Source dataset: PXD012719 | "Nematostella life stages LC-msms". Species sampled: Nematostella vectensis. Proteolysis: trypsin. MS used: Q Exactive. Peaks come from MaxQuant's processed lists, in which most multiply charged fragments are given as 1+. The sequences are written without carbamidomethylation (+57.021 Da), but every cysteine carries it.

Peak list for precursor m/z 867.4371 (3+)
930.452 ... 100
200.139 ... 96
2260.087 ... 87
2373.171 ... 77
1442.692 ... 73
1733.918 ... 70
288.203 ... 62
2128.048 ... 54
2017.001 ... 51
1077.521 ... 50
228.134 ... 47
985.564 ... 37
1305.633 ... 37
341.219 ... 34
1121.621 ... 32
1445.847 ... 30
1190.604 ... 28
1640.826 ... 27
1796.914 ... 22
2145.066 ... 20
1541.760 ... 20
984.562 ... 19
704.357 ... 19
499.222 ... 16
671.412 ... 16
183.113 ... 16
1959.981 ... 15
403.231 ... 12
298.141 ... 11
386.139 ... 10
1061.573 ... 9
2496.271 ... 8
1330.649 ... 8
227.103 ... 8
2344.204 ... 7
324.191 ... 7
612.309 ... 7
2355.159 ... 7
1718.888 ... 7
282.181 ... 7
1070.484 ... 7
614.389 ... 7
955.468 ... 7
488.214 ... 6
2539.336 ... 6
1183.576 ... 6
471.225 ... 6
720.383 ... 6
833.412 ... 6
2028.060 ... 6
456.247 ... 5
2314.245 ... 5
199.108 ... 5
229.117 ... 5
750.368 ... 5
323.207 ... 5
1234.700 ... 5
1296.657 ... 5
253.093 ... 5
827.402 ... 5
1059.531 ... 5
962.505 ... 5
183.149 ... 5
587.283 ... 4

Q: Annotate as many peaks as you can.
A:
- int. PE-CO, 199.108
- a(2), 200.139
- int. PE, 227.103
- b(2), 228.134
- int. LD, 229.117
- int. HD, 253.093
- y(2), 288.203
- b(3)-H2O, 323.207
- b(3)-NH3, 324.191
- b(3), 341.219
- y(3), 403.231
- b(4), 456.247
- y(6), 704.357
- y(8), 930.452
- y(9), 1077.521
- y(10), 1190.604
- y(11), 1305.633
- y(12), 1442.692
- y(13), 1541.760
- y(14), 1640.826
- y(16), 1796.914
- y(17), 1959.981
- y(18), 2017.001
- y(19)-NH3, 2128.048
- y(19), 2145.066
- y(20), 2260.087
- y(21)-H2O, 2355.159
- y(21), 2373.171

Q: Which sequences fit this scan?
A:
- NLLDQGYGVVVHDIFPESVDDLR (confidence 0.99)

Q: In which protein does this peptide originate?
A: 3-hydroxyisobutyrate dehydrogenase (NEMVEDRAFT_v1g178116, A7RHX8), residues 50 to 72.